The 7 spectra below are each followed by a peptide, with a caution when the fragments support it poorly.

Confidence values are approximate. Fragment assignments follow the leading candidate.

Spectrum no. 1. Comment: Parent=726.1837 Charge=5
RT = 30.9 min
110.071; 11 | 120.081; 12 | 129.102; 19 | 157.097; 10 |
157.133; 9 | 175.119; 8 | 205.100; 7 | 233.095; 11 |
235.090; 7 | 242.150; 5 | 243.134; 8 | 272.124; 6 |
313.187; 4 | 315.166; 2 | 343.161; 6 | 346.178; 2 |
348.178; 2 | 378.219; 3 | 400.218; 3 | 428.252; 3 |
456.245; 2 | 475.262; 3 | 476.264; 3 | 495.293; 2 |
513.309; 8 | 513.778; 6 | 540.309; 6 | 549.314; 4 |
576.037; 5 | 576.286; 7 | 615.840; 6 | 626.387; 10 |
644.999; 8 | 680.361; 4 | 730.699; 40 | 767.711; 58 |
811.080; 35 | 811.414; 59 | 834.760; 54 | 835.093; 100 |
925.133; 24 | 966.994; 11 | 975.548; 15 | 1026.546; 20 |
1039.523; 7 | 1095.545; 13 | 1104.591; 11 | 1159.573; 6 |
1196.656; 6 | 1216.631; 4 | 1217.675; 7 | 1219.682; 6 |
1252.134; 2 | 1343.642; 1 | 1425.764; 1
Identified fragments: y1 +R 175.12 | y12++ 615.84 | y13++ +E 680.36 | y18++ 966.99 | y18+++ 645.00 | y21++ +GAE 1095.55 | y21+++ 730.70 | y22++ +Q 1159.57 | y23+++ +L 811.08 | y24+++ +A 834.76 | y27+++ +N[Deamidated]GV 925.13 | b2 +VG 157.10 | b3 +D 272.12 | b4 +K 400.22 | b6 +LL 626.39 | b7++ +E 378.22 | b10 +VN[Deamidated]G 1026.55 | b10++ 513.78 | b12 +VA 1196.66 | b5-H2O 495.29 | b9-H2O++ 476.26 | a2 129.10 | int(LQ) 242.15 | int(LE) 243.13 | int(ALQ) 313.19 | int(N[Deamidated]GVA) 343.16 | immonium H 110.07 | y23+++ iso1 811.41 | y24+++ iso1 835.09
Call: VGDKLLEVN[Deamidated]GVALQGAEHHEAVEALRGAGTAVQMR - 85%

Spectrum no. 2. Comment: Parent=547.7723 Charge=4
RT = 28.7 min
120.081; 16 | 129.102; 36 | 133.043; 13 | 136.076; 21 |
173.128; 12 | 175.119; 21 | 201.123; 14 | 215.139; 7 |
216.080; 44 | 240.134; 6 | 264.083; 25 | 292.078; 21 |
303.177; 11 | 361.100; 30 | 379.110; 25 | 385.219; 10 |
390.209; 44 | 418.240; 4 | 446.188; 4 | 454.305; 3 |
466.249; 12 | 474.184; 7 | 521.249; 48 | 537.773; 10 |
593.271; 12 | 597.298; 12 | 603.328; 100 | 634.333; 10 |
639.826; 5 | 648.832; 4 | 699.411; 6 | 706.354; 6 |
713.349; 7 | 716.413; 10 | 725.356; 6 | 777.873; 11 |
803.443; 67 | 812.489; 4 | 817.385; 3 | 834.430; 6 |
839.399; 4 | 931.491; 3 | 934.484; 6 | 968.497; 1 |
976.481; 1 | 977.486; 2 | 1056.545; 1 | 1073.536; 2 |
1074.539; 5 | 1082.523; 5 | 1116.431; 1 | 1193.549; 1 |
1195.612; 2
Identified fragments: y1 +R 175.12 | y3 +GA 303.18 | y4 +S 390.21 | y5 +M 521.25 | y6 +I 634.33 | b3 +IRD 385.22 | b5 +PN[Deamidated] 597.30 | b6 +Q 725.36 | b8 +GG 839.40 | b10 +KD 1082.52 | b11 +I 1195.61 | b12++ +T 648.83 | b13++ +E 713.35 | b14++ +E 777.87 | b12-H2O++ 639.83
Call: IRDPN[Deamidated]QGGKDITEEIMSGAR - 95%

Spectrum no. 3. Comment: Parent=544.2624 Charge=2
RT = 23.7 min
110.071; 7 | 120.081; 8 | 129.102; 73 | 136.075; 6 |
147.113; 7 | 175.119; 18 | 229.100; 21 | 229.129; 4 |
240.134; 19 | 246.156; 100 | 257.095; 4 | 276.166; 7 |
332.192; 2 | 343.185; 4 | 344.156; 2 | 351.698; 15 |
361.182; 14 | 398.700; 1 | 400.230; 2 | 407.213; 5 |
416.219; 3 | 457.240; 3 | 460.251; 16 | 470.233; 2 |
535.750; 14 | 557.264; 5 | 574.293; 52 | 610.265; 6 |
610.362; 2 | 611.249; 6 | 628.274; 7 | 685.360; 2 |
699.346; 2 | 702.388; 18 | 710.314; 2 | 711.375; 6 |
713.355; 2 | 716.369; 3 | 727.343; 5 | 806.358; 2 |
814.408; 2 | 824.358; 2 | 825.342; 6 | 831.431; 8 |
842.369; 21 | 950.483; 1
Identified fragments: y1 +R 175.12 | y2 +A 246.16 | y3 +D 361.18 | y4 +V 460.25 | y5 +N 574.29 | y6 +K 702.39 | y6++ 351.70 | y7 +E 831.43 | y7++ 416.22 | b2 +C[Pyro-carbamidomethyl]L 257.10 | b5 +EKN 628.27 | b6 +V 727.34 | b7 +D 842.37 | y2-NH3 229.13 | y3-NH3 344.16 | y5-NH3 557.26 | y6-NH3 685.36 | y6-NH3++ 343.19 | y7-NH3 814.41 | y7-H2O++ 407.21 | b5-H2O 610.27 | b5-NH3 611.25 | b6-NH3 710.31 | b7-H2O 824.36 | b7-NH3 825.34 | a2 229.10 | a6 699.35 | p-NH3++ 535.75 | int(KNVD) 457.24
Call: C[Pyro-carbamidomethyl]LEKNVDAR - 75%

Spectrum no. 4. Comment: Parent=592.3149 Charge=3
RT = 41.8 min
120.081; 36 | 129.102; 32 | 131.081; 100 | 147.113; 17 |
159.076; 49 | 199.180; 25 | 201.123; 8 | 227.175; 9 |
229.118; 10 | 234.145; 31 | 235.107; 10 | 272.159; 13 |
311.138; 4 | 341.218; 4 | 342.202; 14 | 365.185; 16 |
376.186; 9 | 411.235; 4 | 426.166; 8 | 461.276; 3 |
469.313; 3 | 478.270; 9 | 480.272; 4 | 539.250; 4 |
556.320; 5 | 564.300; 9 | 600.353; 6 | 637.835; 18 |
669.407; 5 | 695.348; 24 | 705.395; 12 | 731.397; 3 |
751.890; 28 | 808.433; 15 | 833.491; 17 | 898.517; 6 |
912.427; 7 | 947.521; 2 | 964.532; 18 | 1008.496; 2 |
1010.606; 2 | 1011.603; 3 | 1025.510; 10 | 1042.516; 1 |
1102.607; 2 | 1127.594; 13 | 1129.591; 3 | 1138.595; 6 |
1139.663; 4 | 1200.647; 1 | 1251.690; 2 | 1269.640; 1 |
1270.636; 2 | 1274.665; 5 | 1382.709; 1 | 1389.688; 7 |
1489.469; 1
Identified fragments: y1 +K 147.11 | y2 +S 234.15 | y3 +M 365.19 | y4 +L 478.27 | y6 +NI 705.40 | y7 +K 833.49 | y8 +M 964.53 | y9 +Y 1127.59 | y9++ 564.30 | y10 +F 1274.67 | y10++ 637.84 | y11 +D 1389.69 | y11++ 695.35 | y12++ +L 751.89 | y13++ +L 808.43 | b2 +SA 159.08 | b3 +L 272.16 | y1-H2O 129.10 | a2 131.08 | int(LL-CO) 199.18 | int(LD-CO) 201.12 | int(LL) 227.18 | int(LD) 229.12 | int(FY) 311.14 | int(NIL) 341.22 | int(LLD) 342.20 | int(LDF) 376.19 | int(DFY) 426.17 | int(KNIL) 469.31 | int(LDFY) 539.25 | immonium F 120.08
Call: SALLDFYMKNILMSK selected as M+1 - 99%

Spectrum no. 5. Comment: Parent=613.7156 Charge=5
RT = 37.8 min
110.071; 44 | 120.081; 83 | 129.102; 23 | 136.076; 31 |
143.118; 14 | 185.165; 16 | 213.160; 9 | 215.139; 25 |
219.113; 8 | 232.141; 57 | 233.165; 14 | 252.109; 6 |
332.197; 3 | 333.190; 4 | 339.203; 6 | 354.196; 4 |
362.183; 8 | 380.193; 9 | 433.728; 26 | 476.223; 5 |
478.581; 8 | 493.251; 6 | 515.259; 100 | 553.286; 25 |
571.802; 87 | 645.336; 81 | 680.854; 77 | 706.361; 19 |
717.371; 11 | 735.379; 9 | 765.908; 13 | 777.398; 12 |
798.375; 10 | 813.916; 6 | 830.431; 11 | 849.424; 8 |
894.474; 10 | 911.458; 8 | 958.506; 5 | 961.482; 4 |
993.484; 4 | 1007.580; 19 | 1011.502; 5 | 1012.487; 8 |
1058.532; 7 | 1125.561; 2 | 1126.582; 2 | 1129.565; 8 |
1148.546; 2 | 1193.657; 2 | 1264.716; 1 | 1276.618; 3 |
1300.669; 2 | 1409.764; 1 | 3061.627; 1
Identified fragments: y2 +GR 232.14 | y7++ 433.73 | y8++ +Y 515.26 | y9++ +L 571.80 | y10++ +F 645.34 | y11++ +A 680.85 | y13++ +GI 765.91 | y14++ +E 830.43 | y15++ +K 894.47 | y16++ +Q 958.51 | b3 +ELH 380.19 | b6 +NQL 735.38 | b9 +FEH 1148.55 | b10 +Q 1276.62 | b16++ 961.48 | y7-NH3 849.42 | y8-NH3 1012.49 | y9-NH3 1125.56 | b3-H2O 362.18 | b4-H2O 476.22 | b6-H2O 717.37 | b8-H2O 993.48 | a2 215.14 | int(AF) 219.11 | int(HN) 252.11 | int(IAF) 332.20 | int(LHNQ) 493.25 | immonium H 110.07 | immonium F 120.08 | immonium Y 136.08
Call: ELHNQLFEHQKEGIAFLYSLYRDGR selected as M+1 - 99%

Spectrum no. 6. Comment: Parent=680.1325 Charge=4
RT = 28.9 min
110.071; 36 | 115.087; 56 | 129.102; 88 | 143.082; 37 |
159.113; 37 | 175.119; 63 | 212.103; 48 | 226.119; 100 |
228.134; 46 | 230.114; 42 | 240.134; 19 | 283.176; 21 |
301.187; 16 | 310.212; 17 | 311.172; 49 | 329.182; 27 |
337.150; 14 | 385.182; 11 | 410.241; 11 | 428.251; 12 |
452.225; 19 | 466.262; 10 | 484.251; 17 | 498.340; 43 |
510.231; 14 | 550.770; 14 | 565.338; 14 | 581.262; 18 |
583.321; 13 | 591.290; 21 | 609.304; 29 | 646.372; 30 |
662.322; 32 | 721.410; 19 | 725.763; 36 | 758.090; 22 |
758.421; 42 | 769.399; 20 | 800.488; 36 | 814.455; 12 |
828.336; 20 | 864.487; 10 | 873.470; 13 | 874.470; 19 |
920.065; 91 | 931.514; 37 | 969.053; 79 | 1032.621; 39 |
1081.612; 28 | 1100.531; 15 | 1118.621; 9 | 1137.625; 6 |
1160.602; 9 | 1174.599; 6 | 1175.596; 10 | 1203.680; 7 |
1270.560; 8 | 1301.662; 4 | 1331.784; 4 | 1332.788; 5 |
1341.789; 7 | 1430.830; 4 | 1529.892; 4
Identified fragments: y1 +R 175.12 | y4 +PII 498.34 | y10 1301.66 | y13++ +VVK 814.46 | y16++ +PLV 969.05 | y16+++ 646.37 | y18++ +PQ 1081.61 | y18+++ 721.41 | b2 +AA 143.08 | b3 +S 230.11 | b4 +V 329.18 | b5 +V 428.25 | y10-H3PO4 1203.68 | y11-H3PO4 1331.78 | y16-H3PO4++ 920.07 | y18-H3PO4++ 1032.62 | b3-H2O 212.10 | b4-H2O 311.17 | b5-H2O 410.24 | a2 115.09 | a4 301.19 | int(QP) 226.12 | int(VQ) 228.13 | int(PLV) 310.21 | immonium H 110.07 | y11-H3PO4 iso1 1332.79
Call: AASVVQPQPLVVVKEEKIHS[Phospho]PIIR - 90%

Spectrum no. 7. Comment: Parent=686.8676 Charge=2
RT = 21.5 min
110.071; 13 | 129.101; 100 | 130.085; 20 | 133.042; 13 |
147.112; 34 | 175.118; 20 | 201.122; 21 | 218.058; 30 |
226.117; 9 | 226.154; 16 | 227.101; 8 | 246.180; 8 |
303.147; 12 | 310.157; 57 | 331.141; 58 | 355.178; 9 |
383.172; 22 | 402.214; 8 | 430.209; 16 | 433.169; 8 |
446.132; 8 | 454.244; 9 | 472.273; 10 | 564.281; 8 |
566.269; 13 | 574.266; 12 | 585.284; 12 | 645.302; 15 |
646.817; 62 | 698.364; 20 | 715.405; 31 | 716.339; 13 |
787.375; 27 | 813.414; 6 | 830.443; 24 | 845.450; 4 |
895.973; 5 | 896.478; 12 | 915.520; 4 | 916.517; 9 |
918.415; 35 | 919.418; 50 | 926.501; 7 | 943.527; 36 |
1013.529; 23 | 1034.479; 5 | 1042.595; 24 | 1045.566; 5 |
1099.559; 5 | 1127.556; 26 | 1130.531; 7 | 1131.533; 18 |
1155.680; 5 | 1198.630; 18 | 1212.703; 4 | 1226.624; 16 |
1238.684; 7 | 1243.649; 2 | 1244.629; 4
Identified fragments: y1 +K 147.11 | y2 +V 246.18 | y8 830.44 | y9 +I 943.53 | y10 +V 1042.60 | y11 +L 1155.68 | y12 +G 1212.70 | b2 +C[Carbamidomethyl]G 218.06 | b3 +L 331.14 | b4 +V 430.21 | b11 1127.56 | b11++ 564.28 | b12 +V 1226.62 | y1-H2O 129.10 | y1-NH3 130.09 | y8-NH3 813.41 | y9-NH3 926.50 | a1 133.04 | a3 303.15 | a4 402.21 | a11 1099.56 | a12 1198.63
Call: C[Carbamidomethyl]GLVIGR[Methyl]GGENVK - 80%

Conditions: organism=Homo sapiens. The peptides result from digestion with trypsin. The technique used to fragment the peptides was HCD.